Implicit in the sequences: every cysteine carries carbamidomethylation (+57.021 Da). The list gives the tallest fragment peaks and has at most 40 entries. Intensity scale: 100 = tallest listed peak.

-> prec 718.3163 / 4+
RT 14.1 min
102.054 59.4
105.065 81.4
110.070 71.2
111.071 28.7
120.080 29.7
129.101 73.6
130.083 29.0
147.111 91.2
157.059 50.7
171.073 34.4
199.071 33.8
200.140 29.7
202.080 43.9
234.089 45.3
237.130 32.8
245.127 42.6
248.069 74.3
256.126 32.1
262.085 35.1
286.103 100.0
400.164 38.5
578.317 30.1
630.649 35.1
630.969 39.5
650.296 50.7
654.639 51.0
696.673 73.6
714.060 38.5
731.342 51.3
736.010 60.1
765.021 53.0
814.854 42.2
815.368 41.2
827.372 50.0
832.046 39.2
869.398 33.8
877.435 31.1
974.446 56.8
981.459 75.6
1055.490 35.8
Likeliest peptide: SCESNSPFPVHPGTPE[Methyl]CCTHEGLEK
Est. probability: 15%
Not ruled out: SCESNSPFPVHPGTPECCTHE[Methyl]GLEK, 10%; SCESNSPFPVHPGTPECCTHEGLE[Methyl]K, 10%
These differ only in where the modification sits.
Annotated peaks (first sequence): 147.111 (y1); 814.854 (y14²⁺); 981.459 (y17²⁺); 654.639 (y17³⁺); 736.010 (y19³⁺); 765.021 (y20³⁺); 832.046 (y22³⁺); 248.069 (b2); 714.060 (prec-NH3⁴⁺); 110.070 (imm H); 120.080 (imm F)

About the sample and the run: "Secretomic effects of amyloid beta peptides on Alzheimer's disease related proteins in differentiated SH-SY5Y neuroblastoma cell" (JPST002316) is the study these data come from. The biological source of the sample is Homo sapiens. Experimental condition: strain: SH-SY5Y; material: culture medium (secretome); differentiation: retinoic acid and BDNF; dose: 100 µg/mL; medium: DMEM with 10% FBS; method: nanoLC ZenoTOF 7600 DDA. The peptides come from proteins digested with trypsin. Precursors were fragmented using HCD.